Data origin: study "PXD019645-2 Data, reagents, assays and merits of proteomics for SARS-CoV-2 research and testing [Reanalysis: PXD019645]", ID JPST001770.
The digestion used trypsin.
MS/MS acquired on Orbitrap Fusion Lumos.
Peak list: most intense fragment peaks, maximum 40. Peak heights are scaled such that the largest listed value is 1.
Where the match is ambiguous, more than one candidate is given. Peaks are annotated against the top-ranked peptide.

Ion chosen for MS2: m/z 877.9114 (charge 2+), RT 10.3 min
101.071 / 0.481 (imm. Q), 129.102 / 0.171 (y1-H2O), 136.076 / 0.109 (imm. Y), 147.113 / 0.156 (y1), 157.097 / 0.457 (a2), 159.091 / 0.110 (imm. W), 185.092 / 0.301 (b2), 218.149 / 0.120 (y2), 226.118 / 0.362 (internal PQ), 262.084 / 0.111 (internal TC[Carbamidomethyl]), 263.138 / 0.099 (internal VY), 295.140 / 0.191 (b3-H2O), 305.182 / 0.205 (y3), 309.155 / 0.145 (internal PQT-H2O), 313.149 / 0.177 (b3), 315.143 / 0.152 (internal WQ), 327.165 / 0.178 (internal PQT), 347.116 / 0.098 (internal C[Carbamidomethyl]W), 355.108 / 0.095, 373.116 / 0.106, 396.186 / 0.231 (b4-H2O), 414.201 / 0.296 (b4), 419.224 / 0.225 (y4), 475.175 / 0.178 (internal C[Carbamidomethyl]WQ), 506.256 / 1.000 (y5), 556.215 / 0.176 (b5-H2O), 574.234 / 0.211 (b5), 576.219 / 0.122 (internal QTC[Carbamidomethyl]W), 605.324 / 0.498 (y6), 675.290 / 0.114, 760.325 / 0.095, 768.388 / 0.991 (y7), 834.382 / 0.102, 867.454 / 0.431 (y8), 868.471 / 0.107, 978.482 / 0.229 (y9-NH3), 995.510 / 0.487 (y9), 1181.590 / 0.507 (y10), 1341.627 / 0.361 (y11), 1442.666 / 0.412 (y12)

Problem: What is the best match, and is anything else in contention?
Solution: SPQTC[Carbamidomethyl]WQVYVSNSAK
Estimated probability: 99%
Also possible: none in contention

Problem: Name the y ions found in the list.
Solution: y1, y2, y3, y4, y5, y6, y7, y8, y9, y10, y11 and y12.

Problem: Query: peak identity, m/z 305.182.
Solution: You are looking at y3 at m/z 305.182, which corresponds to the last 3 residues (SAK), charge 1+.

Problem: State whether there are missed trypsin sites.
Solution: No missed sites.